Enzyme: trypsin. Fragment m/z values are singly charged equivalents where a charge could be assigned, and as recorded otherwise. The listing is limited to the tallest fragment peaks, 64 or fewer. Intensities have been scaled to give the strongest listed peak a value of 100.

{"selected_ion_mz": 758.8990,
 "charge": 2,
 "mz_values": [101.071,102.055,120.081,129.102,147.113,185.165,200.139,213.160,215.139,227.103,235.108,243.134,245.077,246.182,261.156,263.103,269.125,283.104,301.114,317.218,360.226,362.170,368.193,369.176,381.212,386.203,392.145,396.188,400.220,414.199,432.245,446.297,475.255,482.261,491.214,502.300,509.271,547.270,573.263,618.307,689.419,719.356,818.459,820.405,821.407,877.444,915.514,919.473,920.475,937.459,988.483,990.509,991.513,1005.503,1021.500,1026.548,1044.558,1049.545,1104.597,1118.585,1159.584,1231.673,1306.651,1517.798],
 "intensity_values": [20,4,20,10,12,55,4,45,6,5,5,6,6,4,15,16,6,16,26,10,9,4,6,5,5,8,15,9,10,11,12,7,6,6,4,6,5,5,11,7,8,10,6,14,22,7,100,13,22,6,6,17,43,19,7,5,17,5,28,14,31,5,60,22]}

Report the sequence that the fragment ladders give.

With m/z 758.8990 and charge 2+, the precursor has a neutral mass of 1515.783 Da.

y series, C-terminal residue first, counted from water plus a proton (19.018):
y1 147.113: +128.095 = K
y3 317.218: +170.105 = a gap (could be A + V, or G + L/I, in either order)
y4 432.245: +115.027 = a gap consistent with D
y5 547.270: +115.025 = D
y6 618.307: +71.037 = A
y7 719.356: +101.049 = T
y8 820.405: +101.049 = T
y9 919.473: +99.068 = V
y10 990.509: +71.036 = A
Between the last y ion and the whole peptide (MH+): 526.28 = unidentified residues

b-ion series, N-terminus onward, starting at 1.007 (a proton):
b 301.114: +300.107 = a gap (could be H + Y, or N + W, in either order)
b 414.199: +113.085 = L/I

b 414.199 plus y 990.509 differs from the neutral mass plus two protons by 113.09 = L/I

Reading, N- to C-terminus: (300.107 Da)LLAVTTAD(115.027 Da)(170.105 Da)K (unresolved stretches are given as masses). Leu and Ile weigh the same, so both are written L.

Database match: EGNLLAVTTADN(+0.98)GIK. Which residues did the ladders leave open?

EGN accounts for the 300.107 gap (calc. 300.107).
N(+0.98) accounts for the 115.027 gap (calc. 115.027).
GI accounts for the 170.105 gap (calc. 170.106).
Total: 1515.778 Da calculated, 1515.783 Da from the precursor.

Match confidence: near certain
Peak assignments: 102.055: a1, 129.102: y1-H2O, 147.113: y1, 283.104: b3-H2O, 301.114: b3, 317.218: y3, 386.203: a4, 396.188: b4-H2O, 414.199: b4, 432.245: y4, 509.271: b5-H2O, 547.270: y5, 618.307: y6, 719.356: y7, 820.405: y8, 919.473: y9, 990.509: y10